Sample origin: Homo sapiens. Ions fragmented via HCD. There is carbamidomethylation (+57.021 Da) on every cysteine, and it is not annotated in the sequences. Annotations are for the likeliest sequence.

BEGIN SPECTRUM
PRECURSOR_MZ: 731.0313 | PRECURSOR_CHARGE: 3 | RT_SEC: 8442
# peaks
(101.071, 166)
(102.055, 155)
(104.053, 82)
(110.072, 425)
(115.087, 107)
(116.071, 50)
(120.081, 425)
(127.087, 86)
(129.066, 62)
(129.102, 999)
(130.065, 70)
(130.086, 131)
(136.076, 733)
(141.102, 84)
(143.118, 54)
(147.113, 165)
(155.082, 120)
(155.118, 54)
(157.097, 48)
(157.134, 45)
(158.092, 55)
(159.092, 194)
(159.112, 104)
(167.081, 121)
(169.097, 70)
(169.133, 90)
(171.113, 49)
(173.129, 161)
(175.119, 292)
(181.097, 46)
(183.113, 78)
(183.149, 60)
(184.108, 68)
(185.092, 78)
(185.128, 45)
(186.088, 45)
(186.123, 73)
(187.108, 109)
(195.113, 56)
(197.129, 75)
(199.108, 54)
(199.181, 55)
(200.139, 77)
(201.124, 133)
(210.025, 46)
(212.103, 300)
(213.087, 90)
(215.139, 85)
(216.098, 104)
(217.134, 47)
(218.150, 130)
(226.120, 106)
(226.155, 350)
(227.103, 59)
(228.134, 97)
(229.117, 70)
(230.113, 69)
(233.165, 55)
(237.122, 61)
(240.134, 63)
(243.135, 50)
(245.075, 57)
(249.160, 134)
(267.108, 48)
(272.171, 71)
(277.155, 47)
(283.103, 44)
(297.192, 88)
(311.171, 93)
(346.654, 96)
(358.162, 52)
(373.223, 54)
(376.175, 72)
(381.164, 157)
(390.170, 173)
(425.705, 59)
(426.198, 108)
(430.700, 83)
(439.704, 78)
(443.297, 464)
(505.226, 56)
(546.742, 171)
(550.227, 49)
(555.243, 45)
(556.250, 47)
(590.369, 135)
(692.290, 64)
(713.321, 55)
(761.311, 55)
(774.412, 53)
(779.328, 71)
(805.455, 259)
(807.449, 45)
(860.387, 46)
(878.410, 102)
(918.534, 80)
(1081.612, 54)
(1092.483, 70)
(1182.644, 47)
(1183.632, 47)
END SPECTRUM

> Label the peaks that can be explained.
  101.07 immonium Q
  102.06 immonium E
  104.05 immonium M
  110.07 immonium H
  120.08 immonium F
  129.10 y1-H2O+
  130.09 y1-NH3+
  136.08 immonium Y
  147.11 y1+
  159.11 int(SV-CO)
  169.10 int(SV-H2O)
  184.11 a2+
  187.11 int(SV)
  200.14 y2-H2O+
  201.12 y2-NH3+
  212.10 b2+
  216.10 int(SQ)
  218.15 y2+
  226.16 int(PK)
  245.08 int(DE)
  249.16 int(YL-CO)
  267.11 int(EH)
  277.16 int(YL)
  297.19 int(PKA)
  311.17 b3+
  346.65 b6++
  373.22 int(FPK)
  381.16 b7-H2O++
  390.17 b7++
  426.20 b4+
  430.70 b8-H2O++
  439.70 b8++
  443.30 y4+
  505.23 b9++
  546.74 b10-H2O++
  555.24 b5+
  590.37 y5+
  692.29 b6+
  761.31 b7-H2O+
  779.33 b7+
  805.46 y7+
  860.39 b8-H2O+
  878.41 b8+
  918.53 y8+
  1081.61 y9+
  1092.48 b10-H2O+
  1182.64 y10+

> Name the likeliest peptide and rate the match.
PNVDEHSVMTYLSQFPKAK [99%]

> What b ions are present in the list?
b2, b3, b4, b5, b6, b7, b8 and b9.

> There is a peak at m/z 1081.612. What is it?
What appears at m/z 1081.612 is y9+, namely the last 9 residues (YLSQFPKAK), charge 1+.

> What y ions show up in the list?
y1, y2, y4, y5, y7, y8, y9 and y10.

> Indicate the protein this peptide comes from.
Filamin-A (FLNA, P21333), residues 250 to 268 (not unique: other genes encoding it, 1).